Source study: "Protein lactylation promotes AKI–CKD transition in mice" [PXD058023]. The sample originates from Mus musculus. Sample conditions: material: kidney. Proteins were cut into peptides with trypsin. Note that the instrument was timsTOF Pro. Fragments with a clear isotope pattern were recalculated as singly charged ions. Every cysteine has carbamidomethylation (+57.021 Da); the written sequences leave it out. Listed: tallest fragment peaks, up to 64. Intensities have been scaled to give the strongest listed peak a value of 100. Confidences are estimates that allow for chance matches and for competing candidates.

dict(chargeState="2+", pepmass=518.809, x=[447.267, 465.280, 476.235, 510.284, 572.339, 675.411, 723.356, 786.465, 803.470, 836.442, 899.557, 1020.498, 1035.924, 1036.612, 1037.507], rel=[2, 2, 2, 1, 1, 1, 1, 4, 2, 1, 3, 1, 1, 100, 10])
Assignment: HLK[hydroxyisobutyryl]PLQSK (0.40)
Measured neutral mass: 1035.603 Da
Matched peaks: parent = 1036.61; y_6 = 786.47; y_7 = 899.56; b_6 = 803.47; b_3 = 465.28; b_3-H2O = 447.27; y_5 = 572.34; b_5 = 675.41